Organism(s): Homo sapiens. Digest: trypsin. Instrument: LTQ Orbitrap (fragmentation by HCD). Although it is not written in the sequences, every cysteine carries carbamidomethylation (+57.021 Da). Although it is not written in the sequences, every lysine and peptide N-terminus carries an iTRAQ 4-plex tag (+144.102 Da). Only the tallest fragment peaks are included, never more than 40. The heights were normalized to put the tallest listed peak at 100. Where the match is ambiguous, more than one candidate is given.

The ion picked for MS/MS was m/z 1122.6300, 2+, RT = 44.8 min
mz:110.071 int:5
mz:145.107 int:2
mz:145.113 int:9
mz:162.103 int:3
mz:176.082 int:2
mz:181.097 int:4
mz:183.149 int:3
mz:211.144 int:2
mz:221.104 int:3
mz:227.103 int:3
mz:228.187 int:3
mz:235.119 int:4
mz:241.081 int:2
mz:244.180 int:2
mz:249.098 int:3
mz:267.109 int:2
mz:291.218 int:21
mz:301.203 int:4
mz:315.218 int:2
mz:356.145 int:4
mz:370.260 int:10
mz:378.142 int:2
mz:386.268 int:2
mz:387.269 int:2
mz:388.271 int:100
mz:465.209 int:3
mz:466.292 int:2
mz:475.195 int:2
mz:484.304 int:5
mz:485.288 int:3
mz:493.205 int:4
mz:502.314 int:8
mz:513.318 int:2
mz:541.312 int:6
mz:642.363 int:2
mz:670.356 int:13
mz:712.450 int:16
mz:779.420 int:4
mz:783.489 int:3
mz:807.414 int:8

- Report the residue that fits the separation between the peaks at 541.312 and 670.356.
  Measured gap 129.044 versus residue mass 129.043: a match to glutamate (E).

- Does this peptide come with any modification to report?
  Modifications to report: none.

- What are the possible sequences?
  VAPEEHPTLLTEAPLNPK, probability 99%

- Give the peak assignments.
  m/z 291.218: y1
m/z 388.271: y2
m/z 502.314: y3
m/z 712.450: y5
m/z 783.489: y6
m/z 244.180: b1
m/z 315.218: b2
m/z 541.312: b4
m/z 670.356: b5
m/z 807.414: b6
m/z 370.260: y2-H2O
m/z 484.304: y3-H2O
m/z 485.288: y3-NH3
m/z 513.318: a4
m/z 642.363: a5
m/z 779.420: a6
m/z 183.149: int PL-CO
m/z 211.144: int PL
m/z 227.103: int PE
m/z 235.119: int HP
m/z 249.098: int EH-H2O
m/z 267.109: int EH
m/z 356.145: int PEE
m/z 465.209: int EHPT
m/z 493.205: int PEEH
m/z 110.071: Imm-H